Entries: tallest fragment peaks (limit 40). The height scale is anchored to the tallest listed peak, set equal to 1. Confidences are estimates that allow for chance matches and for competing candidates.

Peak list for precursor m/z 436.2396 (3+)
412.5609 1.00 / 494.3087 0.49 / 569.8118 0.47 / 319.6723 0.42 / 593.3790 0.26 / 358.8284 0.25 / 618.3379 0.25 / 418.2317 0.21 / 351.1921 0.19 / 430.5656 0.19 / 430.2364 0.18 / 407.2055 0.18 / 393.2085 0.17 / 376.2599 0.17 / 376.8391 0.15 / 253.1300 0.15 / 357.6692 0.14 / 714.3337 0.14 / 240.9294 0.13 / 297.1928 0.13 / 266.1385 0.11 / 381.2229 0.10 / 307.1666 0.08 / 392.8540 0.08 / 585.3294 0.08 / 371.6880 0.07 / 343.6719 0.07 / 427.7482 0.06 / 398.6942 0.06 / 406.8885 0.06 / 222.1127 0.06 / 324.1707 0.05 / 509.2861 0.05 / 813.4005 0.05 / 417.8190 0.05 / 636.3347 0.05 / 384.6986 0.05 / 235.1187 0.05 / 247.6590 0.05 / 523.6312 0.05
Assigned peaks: 253.1300 y2; 381.2229 y3; 494.3087 y4; 247.6590 y4^2; 593.3790 y5; 297.1928 y5^2; 569.8118 y10^2; 618.3379 y11^2; 412.5609 y11^3; 714.3337 b7; 357.6692 b7^2; 813.4005 b8; 407.2055 b8^2; 235.1187 y2-H2O; 398.6942 b8-NH3^2; 430.2364 precursor-H2O^3; 430.5656 precursor-NH3^3
Candidates, best first:
#1 APSRNGMVLKPH	confident
Modified residues: none; Chemical formula: C56H95N19O15S; Calculated monoisotopic mass: 1305.6976 Da; Error: -0.5 ppm; Species: Homo sapiens; Precursor neutral mass: 1305.697 Da; Order not fixed by the main ion series: S3-M7, P11-H12

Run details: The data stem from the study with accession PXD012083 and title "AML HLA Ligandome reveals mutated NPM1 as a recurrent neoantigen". The sample comes from Homo sapiens. Recorded for this sample: material: peripheral blood mononuclear cells; clinical group: acute myeloid leukemia; extract: HLA-bound peptides (immunoprecipitation). No protease digestion was performed before the peptides were measured. Which fragmentation method? CID.